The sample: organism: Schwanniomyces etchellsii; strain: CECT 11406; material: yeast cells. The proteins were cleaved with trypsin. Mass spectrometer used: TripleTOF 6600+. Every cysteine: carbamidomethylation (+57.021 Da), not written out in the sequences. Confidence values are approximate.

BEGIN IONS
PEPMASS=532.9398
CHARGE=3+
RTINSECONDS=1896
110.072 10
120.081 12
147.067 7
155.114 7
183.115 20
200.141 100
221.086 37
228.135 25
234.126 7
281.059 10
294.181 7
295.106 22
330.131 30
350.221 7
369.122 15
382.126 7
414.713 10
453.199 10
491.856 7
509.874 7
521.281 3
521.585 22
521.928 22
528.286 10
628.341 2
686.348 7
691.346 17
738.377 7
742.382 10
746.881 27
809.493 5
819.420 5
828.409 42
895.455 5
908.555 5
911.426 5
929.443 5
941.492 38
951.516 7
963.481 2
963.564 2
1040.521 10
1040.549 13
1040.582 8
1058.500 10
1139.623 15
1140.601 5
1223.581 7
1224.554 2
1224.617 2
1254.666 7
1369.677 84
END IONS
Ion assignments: y2 (294.181) | y4 (528.286) | y5 (691.346) | y6 (828.409) | y6++ (414.713) | y7 (941.492) | y8 (1040.549) | y9 (1139.623) | y10 (1254.666) | y11 (1369.677) | b2 (228.135) | a2 (200.141) | int(DDV) (330.131) | int(VLH) (350.221) | imm H (110.072) | imm F (120.081)
Leading candidate: NIDDVVLHYSFFK (confidence 0.99)
Molecular formula: C76H109N17O21; Bonds covered: 9 of 12; Precursor neutral mass: 1595.798 Da; Order taken from the database: N1-I2, S10-F11, F12-K13